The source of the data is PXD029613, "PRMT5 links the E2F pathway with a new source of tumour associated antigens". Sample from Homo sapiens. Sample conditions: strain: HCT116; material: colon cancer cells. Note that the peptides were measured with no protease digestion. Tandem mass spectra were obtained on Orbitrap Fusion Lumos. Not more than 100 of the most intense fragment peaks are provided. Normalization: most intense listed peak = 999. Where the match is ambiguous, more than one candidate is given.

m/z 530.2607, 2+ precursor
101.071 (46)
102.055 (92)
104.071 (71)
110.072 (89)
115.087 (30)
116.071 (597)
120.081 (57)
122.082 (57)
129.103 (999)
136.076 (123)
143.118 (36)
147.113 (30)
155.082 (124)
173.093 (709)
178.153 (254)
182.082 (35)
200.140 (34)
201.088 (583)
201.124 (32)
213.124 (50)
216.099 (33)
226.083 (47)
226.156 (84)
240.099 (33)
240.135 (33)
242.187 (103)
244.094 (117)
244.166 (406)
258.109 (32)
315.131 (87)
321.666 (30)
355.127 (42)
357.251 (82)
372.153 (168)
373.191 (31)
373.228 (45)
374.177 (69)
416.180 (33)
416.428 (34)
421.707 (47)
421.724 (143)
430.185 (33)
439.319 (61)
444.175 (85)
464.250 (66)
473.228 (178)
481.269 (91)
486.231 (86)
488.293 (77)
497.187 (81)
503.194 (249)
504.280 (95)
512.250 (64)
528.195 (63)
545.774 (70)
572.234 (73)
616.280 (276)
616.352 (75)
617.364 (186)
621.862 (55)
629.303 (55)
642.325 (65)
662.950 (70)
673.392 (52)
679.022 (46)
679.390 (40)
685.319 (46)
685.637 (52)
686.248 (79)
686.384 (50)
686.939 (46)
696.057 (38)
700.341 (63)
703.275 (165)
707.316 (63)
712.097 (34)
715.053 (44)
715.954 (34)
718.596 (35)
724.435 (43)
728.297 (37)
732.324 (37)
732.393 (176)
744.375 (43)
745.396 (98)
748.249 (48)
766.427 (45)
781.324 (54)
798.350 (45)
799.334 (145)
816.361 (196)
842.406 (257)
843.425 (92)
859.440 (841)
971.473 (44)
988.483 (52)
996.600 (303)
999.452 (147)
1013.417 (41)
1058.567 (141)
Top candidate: AENEQMLKP
Posterior probability: 99%
Theoretical neutral mass: 1058.5066 Da
Matched intensity: 51%
Bonds covered: 8 of 8
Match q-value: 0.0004
Source protein: Transformation/transcription domain-associated protein (TRRAP, Q9Y4A5)
Location: 726-734
Measured neutral mass: 1058.507 Da
Fragment annotation: 101.071 = imm. Q; 102.055 = imm. E; 116.071 = y1; 173.093 = a2; 201.088 = b2; 216.099 = int EN-CO; 226.083 = int EN-H2O; 226.156 = y2-H2O; 240.099 = int EQ-H2O; 242.187 = int LK; 244.094 = int EN; 244.166 = y2; 258.109 = int EQ; 315.131 = b3; 357.251 = y3; 372.153 = int NEQ; 373.191 = int QML; 373.228 = int MLK; 416.180 = a4; 421.707 = y7-NH3++; 444.175 = b4; 486.231 = y8-NH3++; 488.293 = y4; 503.194 = int NEQM; 572.234 = b5; 616.352 = y5; 686.248 = b6-NH3; 703.275 = b6; 745.396 = y6; 798.350 = b7-H2O; 799.334 = b7-NH3; 816.361 = b7; 842.406 = y7-NH3; 859.440 = y7; 988.483 = y8